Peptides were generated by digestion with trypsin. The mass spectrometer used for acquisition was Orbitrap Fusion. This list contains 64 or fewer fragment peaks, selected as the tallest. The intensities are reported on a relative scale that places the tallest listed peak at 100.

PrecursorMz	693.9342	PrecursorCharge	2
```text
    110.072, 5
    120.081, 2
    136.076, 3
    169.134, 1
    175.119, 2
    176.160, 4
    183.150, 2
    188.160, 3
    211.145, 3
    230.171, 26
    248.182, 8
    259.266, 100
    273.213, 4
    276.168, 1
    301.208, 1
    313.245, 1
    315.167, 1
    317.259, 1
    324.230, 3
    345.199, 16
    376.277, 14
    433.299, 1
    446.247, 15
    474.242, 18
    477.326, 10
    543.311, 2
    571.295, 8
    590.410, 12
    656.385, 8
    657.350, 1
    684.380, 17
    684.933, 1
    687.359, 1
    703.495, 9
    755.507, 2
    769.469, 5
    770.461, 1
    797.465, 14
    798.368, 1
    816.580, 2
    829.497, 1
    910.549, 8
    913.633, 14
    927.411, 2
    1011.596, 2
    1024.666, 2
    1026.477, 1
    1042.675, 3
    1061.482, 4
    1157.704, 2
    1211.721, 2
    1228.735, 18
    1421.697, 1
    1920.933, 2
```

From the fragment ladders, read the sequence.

At charge 2+, a precursor m/z of 693.9342 gives a neutral mass of 1385.854 Da.

y ladder (C-terminus first), start = water + proton (19.018):
y1 376.277: +357.259 = K(+229.16)
y2 477.326: +101.049 = T
y3 590.410: +113.084 = L/I
y4 703.495: +113.085 = L/I
y5 816.580: +113.085 = L/I
y6 913.633: +97.053 = P
y7 1042.675: +129.042 = E
Difference between MH+ and the last y ion: 344.19 = D with the terminal +229.16

b series, reading in from the N-terminus, initial value a proton (1.007):
b1 345.199: +344.192 = D with the terminal +229.16
b2 474.242: +129.043 = E
b3 571.295: +97.053 = P
b4 684.380: +113.085 = L/I
b5 797.465: +113.085 = L/I
b6 910.549: +113.084 = L/I
b7 1011.596: +101.047 = T
The gap from the last b ion to the whole peptide (MH+, less water) is 357.25, which corresponds to K(+229.16)

With a calculated mass of 1385.854 Da, (tmt)-DEPIILTK(tmt) is the matched peptide. The ladders do not distinguish L from I.

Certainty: 0.99
Interpreted peaks:
m/z 183.150: PI-28 internal
m/z 211.145: PI internal
m/z 230.171: cleaved tag
m/z 324.230: PII internal
m/z 345.199: b1
m/z 376.277: y1
m/z 446.247: a2
m/z 474.242: b2
m/z 477.326: y2
m/z 571.295: b3
m/z 590.410: y3
m/z 656.385: a4
m/z 684.380: b4
m/z 684.933: p-18^2
m/z 703.495: y4
m/z 769.469: a5
m/z 797.465: b5
m/z 816.580: y5
m/z 910.549: b6
m/z 913.633: y6
m/z 1011.596: b7
m/z 1024.666: y7-18
m/z 1042.675: y7